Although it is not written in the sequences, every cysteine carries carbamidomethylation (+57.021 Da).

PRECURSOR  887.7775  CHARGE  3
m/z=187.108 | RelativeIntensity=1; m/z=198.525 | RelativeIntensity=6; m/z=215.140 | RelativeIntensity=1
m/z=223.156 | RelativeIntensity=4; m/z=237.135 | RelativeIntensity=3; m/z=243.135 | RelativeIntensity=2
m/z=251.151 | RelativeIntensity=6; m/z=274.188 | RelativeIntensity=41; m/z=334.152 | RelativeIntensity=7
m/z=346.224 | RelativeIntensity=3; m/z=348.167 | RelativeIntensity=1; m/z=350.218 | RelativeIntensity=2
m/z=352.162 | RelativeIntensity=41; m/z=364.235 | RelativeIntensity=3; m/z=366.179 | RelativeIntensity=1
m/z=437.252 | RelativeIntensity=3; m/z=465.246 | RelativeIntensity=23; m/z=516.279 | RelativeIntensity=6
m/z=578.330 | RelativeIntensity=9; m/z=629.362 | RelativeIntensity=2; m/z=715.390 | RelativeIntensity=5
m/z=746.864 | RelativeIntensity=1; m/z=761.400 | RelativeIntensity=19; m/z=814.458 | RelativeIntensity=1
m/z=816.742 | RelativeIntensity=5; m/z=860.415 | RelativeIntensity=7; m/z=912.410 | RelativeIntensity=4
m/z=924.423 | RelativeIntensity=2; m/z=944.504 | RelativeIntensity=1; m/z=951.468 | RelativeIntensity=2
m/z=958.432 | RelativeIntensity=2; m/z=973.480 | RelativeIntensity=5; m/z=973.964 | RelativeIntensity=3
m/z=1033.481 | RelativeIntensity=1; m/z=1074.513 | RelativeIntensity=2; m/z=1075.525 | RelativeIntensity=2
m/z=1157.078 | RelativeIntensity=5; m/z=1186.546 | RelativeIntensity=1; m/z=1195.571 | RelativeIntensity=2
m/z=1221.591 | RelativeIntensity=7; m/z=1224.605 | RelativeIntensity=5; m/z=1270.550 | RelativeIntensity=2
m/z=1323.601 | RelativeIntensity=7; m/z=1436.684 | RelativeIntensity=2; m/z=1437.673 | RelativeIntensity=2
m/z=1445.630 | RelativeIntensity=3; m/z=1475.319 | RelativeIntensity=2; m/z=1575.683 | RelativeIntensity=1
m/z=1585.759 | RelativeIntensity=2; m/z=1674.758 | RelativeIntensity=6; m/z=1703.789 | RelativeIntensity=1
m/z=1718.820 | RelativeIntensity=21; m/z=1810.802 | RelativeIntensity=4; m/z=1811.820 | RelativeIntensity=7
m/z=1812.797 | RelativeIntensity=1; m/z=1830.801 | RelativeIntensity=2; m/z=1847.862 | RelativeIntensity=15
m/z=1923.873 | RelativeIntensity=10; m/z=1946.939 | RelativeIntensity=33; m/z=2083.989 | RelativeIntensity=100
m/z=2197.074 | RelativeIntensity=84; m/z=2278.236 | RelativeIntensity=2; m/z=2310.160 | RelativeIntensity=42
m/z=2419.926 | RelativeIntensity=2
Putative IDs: {"DVHLIHVEPERDFTPDLVCDVR": "99%"}
PTMs: only the fixed ones
Chemical formula: C116H181N33O37S
Backbone bonds with an ion: 11 of 21
Source protein: Proline--tRNA ligase (proS, A0A0B7H3D2)
Location: 370-391
Matched peaks: y2 (274.19) | y6 (761.40) | y8 (973.48) | y10 (1221.59) | y12++ (746.86) | y14 (1718.82) | y15 (1847.86) | y16 (1946.94) | y16++ (973.96) | y17 (2083.99) | y18 (2197.07) | y19 (2310.16) | b3 (352.16) | b4 (465.25) | b5 (578.33) | b6 (715.39) | b7 (814.46) | b3-H2O (334.15) | a2 (187.11) | a4 (437.25) | internal HL-CO (223.16) | internal VH (237.14) | internal HL (251.15) | internal HVE-H2O (348.17) | internal VHL (350.22) | internal HLI (364.24) | internal HVE (366.18)

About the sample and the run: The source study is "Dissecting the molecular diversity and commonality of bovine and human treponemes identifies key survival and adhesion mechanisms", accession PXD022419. Conditions of this sample: organism: Treponema phagedenis; material: cell pellet. Protease: trypsin. The instrument was Q Exactive.